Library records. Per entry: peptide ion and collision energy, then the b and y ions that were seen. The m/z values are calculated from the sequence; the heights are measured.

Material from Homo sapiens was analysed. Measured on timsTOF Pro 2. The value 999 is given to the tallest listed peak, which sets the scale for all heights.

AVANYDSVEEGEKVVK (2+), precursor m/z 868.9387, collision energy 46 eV
'242.150','272' b3
'356.193','314' b4
'473.345','298' y4
'519.256','256' b5
'602.387','382' y5
'634.283','382' b6
'659.409','377' y6
'721.315','267' b7
'788.451','246' y7
'820.384','267' b8
'917.494','837' y8
'949.426','361' b9
'1016.562','413' y9
'1103.594','194' y10
'1135.490','241' b11
'1218.621','999' y11
'1381.685','246' y12
'1491.696','246' b14
'1495.728','120' y13

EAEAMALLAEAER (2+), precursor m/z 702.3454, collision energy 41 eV
'201.087','300' b2
'330.130','243' b3
'375.199','342' y3
'401.167','681' b4
'504.241','396' y4
'532.207','446' b5
'575.278','178' y5
'603.244','189' b6
'688.362','542' y6
'716.328','246' b7
'801.446','696' y7
'872.484','999' y8
'1003.524','425' y9
'1074.561','410' y10
'1203.604','150' y11

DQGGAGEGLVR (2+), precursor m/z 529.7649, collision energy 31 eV
'244.093','282' b2
'274.187','163' y2
'301.114','304' b3
'358.136','257' b4
'387.271','282' y3
'444.293','304' y4
'486.194','185' b6
'573.336','323' y5
'630.357','282' y6
'701.394','279' y7
'758.416','435' y8
'815.437','999' y9
'943.496','138' y10